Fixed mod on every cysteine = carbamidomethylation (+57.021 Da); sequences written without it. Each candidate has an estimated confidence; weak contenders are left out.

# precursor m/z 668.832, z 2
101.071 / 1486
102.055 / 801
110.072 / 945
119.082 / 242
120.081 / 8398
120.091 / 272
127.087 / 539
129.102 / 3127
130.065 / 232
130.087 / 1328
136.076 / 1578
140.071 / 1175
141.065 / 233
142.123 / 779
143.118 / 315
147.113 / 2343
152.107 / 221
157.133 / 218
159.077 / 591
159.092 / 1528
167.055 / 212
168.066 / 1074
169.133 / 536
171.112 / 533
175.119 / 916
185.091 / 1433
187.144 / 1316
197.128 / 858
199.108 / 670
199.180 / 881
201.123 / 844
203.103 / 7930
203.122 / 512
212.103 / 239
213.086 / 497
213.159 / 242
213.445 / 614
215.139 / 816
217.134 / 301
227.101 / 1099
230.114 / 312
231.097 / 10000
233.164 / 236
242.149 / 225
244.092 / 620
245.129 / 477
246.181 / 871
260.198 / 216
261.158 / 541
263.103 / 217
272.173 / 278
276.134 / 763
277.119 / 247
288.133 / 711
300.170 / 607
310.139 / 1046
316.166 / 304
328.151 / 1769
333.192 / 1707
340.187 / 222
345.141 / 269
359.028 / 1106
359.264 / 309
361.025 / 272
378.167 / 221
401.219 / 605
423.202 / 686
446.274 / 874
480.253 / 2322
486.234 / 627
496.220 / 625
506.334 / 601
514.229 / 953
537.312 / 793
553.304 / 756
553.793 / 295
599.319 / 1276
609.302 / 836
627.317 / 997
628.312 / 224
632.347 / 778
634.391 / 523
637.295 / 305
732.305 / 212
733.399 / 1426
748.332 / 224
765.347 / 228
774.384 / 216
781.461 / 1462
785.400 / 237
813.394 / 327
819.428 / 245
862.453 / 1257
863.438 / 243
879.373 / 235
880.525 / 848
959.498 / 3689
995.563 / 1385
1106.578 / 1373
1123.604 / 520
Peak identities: y1+ +K 147.113, y2+ +W 333.192, y3+ +L 446.274, y4+ +W 632.347, y5+ +T 733.399, y6+ +E 862.453, y7+ +P 959.498, y7++ 480.253, y8+ +F 1106.578, y8++ 553.793, b2+ +TE 231.097, b3+ +F 378.167, y1-H2O+ 129.102, y1-NH3+ 130.087, y2-NH3+ 316.166, y9-H2O++ 609.302, b2-H2O+ 213.086, a2+ 203.103, int(PE-CO) 199.108, int(FP-CO) 217.134, int(PE) 227.101, int(FP) 245.129, int(WL-CO) 272.173, int(EF) 277.119, int(TW) 288.133, int(WL) 300.170, int(PET-H2O) 310.139, int(PET) 328.151, int(TWL) 401.219, int(PETW) 514.229, int(PETWL) 627.317, int(PETWLW) 813.394, E immonium 102.055, F immonium 120.081, W immonium 159.092
Possible peptides:
1) TEFPETWLWK, probability 99%
PTMs: none; Molecular formula: C66H89N13O17; Protein match: Uncharacterized protein (DPMN_108715, A0A9D4K9F4); Species: Dreissena polymorpha; Neutral mass: 1335.649 Da; Order not shown by the fragments: T1-E2

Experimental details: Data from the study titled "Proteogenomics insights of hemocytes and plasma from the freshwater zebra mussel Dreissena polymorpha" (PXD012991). Sample from Dreissena polymorpha. Digestion enzyme: trypsin. What were the spectra measured on? Q Exactive.